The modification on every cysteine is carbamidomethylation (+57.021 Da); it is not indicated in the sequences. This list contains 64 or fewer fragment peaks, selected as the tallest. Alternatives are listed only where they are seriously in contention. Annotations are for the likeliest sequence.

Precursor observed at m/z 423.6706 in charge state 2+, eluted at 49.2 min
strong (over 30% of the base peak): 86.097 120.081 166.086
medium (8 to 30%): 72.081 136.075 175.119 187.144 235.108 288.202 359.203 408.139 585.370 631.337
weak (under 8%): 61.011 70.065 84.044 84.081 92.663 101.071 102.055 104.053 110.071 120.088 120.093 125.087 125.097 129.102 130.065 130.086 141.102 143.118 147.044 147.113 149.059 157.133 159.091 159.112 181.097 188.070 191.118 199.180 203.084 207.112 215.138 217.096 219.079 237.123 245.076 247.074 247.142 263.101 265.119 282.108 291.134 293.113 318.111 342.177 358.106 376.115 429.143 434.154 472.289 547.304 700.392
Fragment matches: 84.04 imm. E-H2O | 102.06 imm. E | 104.05 imm. M | 120.08 imm. F | 136.08 imm. Y | 166.09 y1 | 203.08 MA internal | 219.08 DM-CO internal | 237.12 y2 | 245.08 ED internal | 247.07 DM internal | 265.12 a2 | 293.11 b2 | 318.11 DMA internal | 358.11 EDM-H2O internal | 376.12 EDM internal | 408.14 b3
Top candidate: YEDMAAF - leaning
Measured neutral mass: 845.327 Da

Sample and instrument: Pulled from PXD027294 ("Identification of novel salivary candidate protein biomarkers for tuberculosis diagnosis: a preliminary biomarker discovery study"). The sample was taken from Homo sapiens. Sample details: material: saliva. The peptides result from digestion with trypsin. Fragmentation by HCD; spectra measured on Q Exactive.